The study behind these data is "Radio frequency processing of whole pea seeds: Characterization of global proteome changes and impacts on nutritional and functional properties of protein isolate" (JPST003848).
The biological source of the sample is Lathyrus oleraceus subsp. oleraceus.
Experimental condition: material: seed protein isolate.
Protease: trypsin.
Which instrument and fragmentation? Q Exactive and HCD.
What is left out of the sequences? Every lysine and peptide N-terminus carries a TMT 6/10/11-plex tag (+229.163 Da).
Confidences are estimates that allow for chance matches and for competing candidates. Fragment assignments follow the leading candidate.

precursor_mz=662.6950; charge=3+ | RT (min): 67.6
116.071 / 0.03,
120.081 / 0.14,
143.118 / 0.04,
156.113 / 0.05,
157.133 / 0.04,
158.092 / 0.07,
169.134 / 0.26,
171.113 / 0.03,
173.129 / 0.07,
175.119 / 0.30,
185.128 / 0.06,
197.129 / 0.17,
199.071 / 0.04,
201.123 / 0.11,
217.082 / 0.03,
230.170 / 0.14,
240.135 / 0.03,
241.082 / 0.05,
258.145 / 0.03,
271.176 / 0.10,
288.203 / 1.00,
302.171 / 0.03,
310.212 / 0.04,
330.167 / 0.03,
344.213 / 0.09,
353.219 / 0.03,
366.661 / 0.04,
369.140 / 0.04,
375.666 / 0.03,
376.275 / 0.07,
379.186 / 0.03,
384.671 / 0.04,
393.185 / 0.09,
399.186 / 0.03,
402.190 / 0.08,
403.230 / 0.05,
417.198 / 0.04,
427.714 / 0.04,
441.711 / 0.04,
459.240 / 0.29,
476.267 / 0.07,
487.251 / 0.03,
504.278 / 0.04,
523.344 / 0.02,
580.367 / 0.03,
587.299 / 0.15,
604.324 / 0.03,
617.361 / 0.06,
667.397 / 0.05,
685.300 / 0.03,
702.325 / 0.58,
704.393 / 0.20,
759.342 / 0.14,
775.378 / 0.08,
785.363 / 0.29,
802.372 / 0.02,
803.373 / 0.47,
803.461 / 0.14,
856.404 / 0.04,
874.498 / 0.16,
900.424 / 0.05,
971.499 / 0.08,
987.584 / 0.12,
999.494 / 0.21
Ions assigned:
y1 +R 175.119
y2 +I 288.203
y3 +D 403.230
y4 +T 504.278
y5 +L 617.361
y6 +S 704.393
y7 +V 803.461
y8 +A 874.498
y9 +I 987.584
b1 +N 344.213
b2 +D 459.240
b3 +Q 587.299
b4 +D 702.325
b5 +T 803.373
b6 +P 900.424
b7 +V 999.494
y1-NH3 158.092
y2-NH3 271.176
y4-NH3 487.251
b4-NH3 685.300
b5-H2O 785.363
a5 775.378
a7 971.499
internal AV-CO 143.118
internal IA-CO 157.133
internal PV-CO 169.134
internal AV 171.113
internal SL-CO 173.129
internal IA 185.128
internal PV 197.129
internal DT-H2O 199.071
internal SL 201.123
internal DT 217.082
internal AVS-H2O 240.135
internal AVS 258.145
internal SLT 302.171
internal PVI 310.212
internal LTD 330.167
internal SLTD 417.198
cleaved tag 230.170
Putative peptide: NDQDTPVIAVSLTDIR
Probability correct: 99%
Alternatives: n/a
Modifications: only the fixed ones
Elemental formula: C82[13C]4H145N22[15N]O30
Monoisotopic mass: 1985.0632 Da
Intensity explained: 83%
Bond coverage: 15 of 15
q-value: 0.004
Observed mass: 1985.063 Da
Specificity: one end was not made by the enzyme
Residues the ladder does not order: none